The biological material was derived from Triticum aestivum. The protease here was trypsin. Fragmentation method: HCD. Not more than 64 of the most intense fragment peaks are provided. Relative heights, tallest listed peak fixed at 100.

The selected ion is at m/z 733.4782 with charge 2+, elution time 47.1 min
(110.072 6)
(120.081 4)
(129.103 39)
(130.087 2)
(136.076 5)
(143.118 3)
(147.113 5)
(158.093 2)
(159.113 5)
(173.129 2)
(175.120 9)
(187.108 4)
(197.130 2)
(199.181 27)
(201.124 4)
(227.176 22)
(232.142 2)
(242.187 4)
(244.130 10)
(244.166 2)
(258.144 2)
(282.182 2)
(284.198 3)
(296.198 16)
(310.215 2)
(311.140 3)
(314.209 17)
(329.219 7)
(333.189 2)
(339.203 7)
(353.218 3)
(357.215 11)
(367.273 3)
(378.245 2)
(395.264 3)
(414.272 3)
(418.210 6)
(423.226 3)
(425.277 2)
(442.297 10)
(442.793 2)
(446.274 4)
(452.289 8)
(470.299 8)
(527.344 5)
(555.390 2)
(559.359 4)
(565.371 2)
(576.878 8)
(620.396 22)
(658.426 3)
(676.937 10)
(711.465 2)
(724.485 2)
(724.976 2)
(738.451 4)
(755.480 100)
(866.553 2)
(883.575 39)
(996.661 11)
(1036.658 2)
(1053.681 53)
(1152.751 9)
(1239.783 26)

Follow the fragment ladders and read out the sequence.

Taking the precursor at m/z 733.4782 with its charge of 2+, we get a neutral mass of 1464.942 Da.

Beginning at water plus a proton (19.018), read the y ions from the C-terminus:
y1 175.120: +156.102 = R
y2 232.142: +57.022 = G
y3 333.189: +101.047 = T
y4 446.274: +113.085 = L/I
y5 559.359: +113.085 = L/I
y6 658.426: +99.067 = V
y7 755.480: +97.054 = P
y8 883.575: +128.095 = K
y9 996.661: +113.086 = L/I
y10 1053.681: +57.020 = G
y11 1152.751: +99.070 = V
y12 1239.783: +87.032 = S
Final y -> MH+: 226.17 = tentatively L/I + L/I

From a start of one proton (1.007), the b ions read from the N-terminal end:
b2 227.176: +226.169 = tentatively L/I + L/I
b3 314.209: +87.033 = S
b 470.299: +156.090 = a gap consistent with R, or G + V

Combined: (226.169 Da)SVGLKPVLLTGR. These steps give only the mass of each gap. Leu and Ile weigh the same, so both are written L.

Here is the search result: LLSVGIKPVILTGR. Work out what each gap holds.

LL weighs 226.168, for the gap of 226.169.
Total: 1464.939 Da calculated, 1464.942 Da from the precursor.

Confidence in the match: high, 99%
Assignments:
y7	755.480
y10	1053.681
y8	883.575
a2	199.181
y12	1239.783
b2	227.176
y12²⁺	620.396
b3	314.209
b3-H2O	296.198
y9	996.661
int. LSVG	357.215
y13²⁺	676.937
int. SVG	244.130
y11	1152.751
y1	175.120
b5	470.299
b5-H2O	452.289
y11²⁺	576.878
y10²⁺	527.344
int. SV-CO	159.113
int. SV	187.108
y4	446.274
int. IK	242.187
y5	559.359
int. LS	201.124
y7-NH3	738.451
b4-H2O	395.264
y6	658.426
y3	333.189
int. PVI	310.215
y2	232.142
int. PV	197.130
b6-H2O	565.371
y7²⁺	378.245
y1-NH3	158.093
y10-NH3	1036.658
int. LS-CO	173.129
y8-NH3	866.553